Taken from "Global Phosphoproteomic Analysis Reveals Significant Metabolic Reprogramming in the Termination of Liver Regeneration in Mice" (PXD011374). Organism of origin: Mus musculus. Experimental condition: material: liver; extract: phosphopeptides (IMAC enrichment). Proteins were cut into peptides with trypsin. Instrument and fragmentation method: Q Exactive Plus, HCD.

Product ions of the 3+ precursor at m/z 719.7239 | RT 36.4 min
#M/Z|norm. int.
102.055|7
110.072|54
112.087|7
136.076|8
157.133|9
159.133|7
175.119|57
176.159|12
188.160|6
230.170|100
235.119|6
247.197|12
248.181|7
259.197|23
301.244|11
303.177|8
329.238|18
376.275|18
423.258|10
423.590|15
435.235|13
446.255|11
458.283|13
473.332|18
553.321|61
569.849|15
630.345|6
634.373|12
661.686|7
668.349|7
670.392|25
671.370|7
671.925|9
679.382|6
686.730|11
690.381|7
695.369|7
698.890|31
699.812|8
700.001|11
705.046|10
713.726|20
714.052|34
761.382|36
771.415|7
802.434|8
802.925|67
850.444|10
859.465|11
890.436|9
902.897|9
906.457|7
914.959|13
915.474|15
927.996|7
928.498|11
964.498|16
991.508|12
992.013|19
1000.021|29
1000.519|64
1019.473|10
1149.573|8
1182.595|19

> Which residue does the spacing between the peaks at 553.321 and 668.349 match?
The gap is 115.028, which matches aspartate (D), residue mass 115.027.

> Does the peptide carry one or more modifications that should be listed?
Yes; a TMT 6/10/11-plex tag on the N-terminus and a TMT 6/10/11-plex tag on K9.

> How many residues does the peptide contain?
It contains 14 residues.

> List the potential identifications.
[TMT6plex]-VETSDEEIK[TMT6plex]DLHQR
Estimated confidence: firm, 99%
Other possibilities: none found

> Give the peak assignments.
{"102.055": "imm E", "110.072": "imm H", "112.087": "imm R-NH3", "175.119": "y1", "230.170": "cleaved tag", "301.244": "a1", "303.177": "y2", "329.238": "b1", "458.283": "b2", "553.321": "y4", "569.849": "y7 2+", "634.373": "y8 2+", "668.349": "y5", "690.381": "y9-NH3 2+", "698.890": "y9 2+", "713.726": "precursor-H2O 3+", "714.052": "precursor-NH3 3+", "761.382": "b5", "802.925": "b10 2+", "850.444": "y12 2+", "859.465": "b11 2+", "890.436": "b6", "906.457": "y13-NH3 2+", "914.959": "y13 2+", "927.996": "b12 2+", "928.498": "b12 2+ M+1", "992.013": "b13 2+", "1019.473": "b7"}

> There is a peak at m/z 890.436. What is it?
The identity of the m/z 890.436 peak is b6: the first 6 residues (VETSDE), charge 1+.